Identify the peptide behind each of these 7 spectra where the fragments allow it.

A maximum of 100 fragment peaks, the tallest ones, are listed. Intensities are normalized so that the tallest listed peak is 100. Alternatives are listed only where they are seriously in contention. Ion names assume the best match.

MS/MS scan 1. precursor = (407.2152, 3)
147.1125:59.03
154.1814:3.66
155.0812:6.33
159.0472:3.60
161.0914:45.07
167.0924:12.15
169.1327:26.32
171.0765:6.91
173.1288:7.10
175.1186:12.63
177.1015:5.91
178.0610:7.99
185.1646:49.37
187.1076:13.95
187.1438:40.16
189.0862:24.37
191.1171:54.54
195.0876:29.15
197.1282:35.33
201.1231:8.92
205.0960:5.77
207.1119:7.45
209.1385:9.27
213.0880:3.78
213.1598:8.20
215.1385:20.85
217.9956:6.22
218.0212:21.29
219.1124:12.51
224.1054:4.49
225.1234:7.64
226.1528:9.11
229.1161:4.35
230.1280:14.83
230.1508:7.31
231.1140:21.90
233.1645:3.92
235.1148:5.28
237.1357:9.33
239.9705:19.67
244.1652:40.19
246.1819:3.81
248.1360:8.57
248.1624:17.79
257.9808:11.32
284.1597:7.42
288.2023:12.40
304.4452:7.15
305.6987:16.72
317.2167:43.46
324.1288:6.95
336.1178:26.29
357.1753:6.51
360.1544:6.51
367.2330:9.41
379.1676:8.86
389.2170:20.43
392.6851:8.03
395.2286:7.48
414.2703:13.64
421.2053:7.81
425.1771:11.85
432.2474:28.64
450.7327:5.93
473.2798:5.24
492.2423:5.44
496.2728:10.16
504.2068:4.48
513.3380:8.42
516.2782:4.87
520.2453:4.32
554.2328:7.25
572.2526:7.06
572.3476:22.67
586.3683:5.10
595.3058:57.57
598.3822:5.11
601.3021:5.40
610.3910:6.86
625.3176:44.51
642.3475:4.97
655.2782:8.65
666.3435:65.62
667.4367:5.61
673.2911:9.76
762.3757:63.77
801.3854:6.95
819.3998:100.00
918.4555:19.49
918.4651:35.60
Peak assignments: no assignments
Call: unidentified
Neutral mass: 1218.624 Da

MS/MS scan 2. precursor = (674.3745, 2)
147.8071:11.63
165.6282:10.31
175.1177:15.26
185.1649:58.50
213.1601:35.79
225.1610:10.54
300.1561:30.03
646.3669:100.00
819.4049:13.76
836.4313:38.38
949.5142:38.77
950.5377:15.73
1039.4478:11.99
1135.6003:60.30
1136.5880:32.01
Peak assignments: {"y1": 175.1177, "a2": 185.1649, "b2": 213.1601, "internal-LGE": 300.1561, "y6": 646.3669, "y7-NH3": 819.4049, "y7": 836.4313, "y8": 949.5142, "y10": 1135.6003}
Call: VLGELW[Trp->Kynurenin]PLFGGR, probability 0.40 or anything else, probability 0.60
Neutral mass: 1346.734 Da

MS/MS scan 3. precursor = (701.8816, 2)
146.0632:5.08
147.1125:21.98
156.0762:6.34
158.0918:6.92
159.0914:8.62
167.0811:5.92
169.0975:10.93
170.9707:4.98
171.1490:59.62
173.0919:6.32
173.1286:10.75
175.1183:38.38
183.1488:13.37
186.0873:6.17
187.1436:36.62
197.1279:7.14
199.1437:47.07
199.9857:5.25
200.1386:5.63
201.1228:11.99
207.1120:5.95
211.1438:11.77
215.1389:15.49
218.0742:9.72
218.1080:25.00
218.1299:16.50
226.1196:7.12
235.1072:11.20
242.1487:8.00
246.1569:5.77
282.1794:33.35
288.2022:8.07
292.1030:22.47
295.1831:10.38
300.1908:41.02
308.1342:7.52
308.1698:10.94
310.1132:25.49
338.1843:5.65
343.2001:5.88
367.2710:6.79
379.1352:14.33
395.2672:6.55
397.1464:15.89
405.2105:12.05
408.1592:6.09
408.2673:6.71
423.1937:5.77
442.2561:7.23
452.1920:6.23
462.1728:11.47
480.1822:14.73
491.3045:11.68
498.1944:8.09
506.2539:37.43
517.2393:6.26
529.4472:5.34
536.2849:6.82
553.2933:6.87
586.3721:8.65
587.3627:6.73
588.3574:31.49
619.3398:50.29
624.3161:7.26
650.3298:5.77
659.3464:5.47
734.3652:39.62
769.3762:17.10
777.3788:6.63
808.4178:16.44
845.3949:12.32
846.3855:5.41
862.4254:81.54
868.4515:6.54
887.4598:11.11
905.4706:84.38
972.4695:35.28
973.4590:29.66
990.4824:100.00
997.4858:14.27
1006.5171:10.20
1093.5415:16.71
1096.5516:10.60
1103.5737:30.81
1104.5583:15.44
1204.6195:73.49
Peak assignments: {"y1-NH3": 158.0918, "a2": 171.1490, "internal-VT-CO": 173.1286, "y1": 175.1183, "internal-TL-CO": 187.1436, "internal-TL-H2O": 197.1279, "b2": 199.1437, "internal-VT": 201.1228, "internal-TL": 215.1389, "internal-LQ": 242.1487, "b3-H2O": 282.1794, "b3": 300.1908, "b4-H2O": 395.2672, "y3": 405.2105, "y4": 506.2539, "y5": 619.3398, "y6": 734.3652, "y7-NH3": 845.3949, "y7": 862.4254, "y8-H2O": 972.4695, "y8-NH3": 973.4590, "y8": 990.4824, "y9": 1103.5737, "y10": 1204.6195}
Call: VVTLQQDITTER, probability 0.99
Mods: none
Mass error: +1.6 ppm
Intensity explained: 54%
Species: Homo sapiens
Neutral mass: 1401.749 Da

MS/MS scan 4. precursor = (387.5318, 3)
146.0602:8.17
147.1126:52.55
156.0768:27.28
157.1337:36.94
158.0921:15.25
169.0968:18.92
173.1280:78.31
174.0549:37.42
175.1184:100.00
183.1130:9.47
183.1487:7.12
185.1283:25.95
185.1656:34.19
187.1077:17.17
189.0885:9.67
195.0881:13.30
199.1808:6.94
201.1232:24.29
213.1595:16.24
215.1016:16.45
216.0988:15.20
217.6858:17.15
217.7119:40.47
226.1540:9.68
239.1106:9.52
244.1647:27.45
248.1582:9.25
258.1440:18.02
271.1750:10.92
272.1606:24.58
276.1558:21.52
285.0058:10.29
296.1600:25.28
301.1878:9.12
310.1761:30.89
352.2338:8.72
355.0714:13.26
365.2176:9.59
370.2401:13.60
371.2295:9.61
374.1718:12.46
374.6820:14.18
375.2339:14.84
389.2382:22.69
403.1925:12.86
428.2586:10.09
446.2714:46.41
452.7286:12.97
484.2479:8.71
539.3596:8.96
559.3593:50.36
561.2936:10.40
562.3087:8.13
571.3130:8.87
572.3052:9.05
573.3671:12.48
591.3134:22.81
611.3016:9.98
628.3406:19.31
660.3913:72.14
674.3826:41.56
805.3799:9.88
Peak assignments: {"y1": 147.1126, "y2-NH3": 201.1232, "y3-NH3": 258.1440, "y7(2+)": 374.6820, "y8(2+)": 403.1925, "y8": 805.3799}
Call: QRAGGEPW[Trp->Kynurenin]GAK, probability 0.25 or KM[Oxidation]SQPGSPSPK selected as M+1, probability 0.05 or anything else, probability 0.70
More than one sequence is compatible with the scan.
Neutral mass: 1159.574 Da

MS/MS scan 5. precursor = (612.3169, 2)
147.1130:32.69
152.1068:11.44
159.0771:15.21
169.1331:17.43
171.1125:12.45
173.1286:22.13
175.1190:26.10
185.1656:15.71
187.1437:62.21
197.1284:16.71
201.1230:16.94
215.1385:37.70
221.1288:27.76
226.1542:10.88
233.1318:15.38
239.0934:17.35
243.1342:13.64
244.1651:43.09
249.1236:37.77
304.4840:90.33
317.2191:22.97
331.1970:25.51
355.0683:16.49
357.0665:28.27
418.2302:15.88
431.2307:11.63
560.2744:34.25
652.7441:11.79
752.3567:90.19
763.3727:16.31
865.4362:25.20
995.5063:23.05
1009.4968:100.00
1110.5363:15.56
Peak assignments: {"y1": 147.1130, "internal-TG": 159.0771, "internal-SL-CO": 173.1286, "a2": 187.1437, "b2-H2O": 197.1284, "internal-SL": 201.1230, "b2": 215.1385, "y2-H2O": 226.1542, "y2": 244.1651, "y3": 331.1970, "y4": 418.2302, "y7": 752.3567, "y8": 865.4362, "y10": 1009.4968, "y11": 1110.5363}
Call: LTGSLSGW[Trp->Kynurenin]SSPK, probability 0.85 or anything else, probability 0.15
Mods: oxidation to kynurenine on W8
Mass error: -0.1 ppm
Intensity explained: 54%
Species: Homo sapiens
Neutral mass: 1222.619 Da

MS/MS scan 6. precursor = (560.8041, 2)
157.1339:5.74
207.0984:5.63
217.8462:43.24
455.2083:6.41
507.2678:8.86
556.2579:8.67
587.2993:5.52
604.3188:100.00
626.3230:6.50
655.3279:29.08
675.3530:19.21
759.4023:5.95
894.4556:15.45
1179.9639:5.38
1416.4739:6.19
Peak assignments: no assignments
Call: unknown
Neutral mass: 1119.594 Da

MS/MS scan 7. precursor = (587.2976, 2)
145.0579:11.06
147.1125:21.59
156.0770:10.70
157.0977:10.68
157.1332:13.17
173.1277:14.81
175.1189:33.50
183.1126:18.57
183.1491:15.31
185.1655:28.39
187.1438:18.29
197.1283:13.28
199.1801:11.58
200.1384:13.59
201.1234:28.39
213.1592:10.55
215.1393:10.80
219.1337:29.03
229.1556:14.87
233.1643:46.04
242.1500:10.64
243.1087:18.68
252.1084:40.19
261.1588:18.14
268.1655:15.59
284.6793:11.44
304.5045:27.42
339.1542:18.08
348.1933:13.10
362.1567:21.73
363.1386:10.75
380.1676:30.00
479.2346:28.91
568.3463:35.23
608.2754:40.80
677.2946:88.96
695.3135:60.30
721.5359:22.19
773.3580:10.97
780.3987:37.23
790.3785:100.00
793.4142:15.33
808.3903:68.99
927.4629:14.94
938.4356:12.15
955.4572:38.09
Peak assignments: {"y2-H2O": 201.1234, "y2": 219.1337, "internal-IF-CO": 233.1643, "internal-NQ": 243.1087, "b2": 252.1084, "internal-IF": 261.1588, "b6-H2O(2+)": 339.1542, "y3-H2O": 348.1933, "b3-H2O": 362.1567, "b3-NH3": 363.1386, "b3": 380.1676, "b4": 479.2346, "b5": 608.2754, "b6-H2O": 677.2946, "b6": 695.3135, "a7": 780.3987, "b7-H2O": 790.3785, "b7": 808.3903, "a8": 927.4629, "b8-NH3": 938.4356, "b8": 955.4572}
Call: HNQVESIFLS, probability 0.99
Mods: none
Mass error: -1.7 ppm
Intensity explained: 65%
Neutral mass: 1172.581 Da

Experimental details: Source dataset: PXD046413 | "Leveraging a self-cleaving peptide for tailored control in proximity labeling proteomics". Sample: Homo sapiens. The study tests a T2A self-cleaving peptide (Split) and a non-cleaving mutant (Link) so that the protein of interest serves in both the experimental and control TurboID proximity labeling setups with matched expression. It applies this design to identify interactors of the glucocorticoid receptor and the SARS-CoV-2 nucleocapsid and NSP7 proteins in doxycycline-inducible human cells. Cleaved with trypsin. Instrument of acquisition: Q Exactive HF. The software merged each recognised isotope cluster into one peak at charge 1.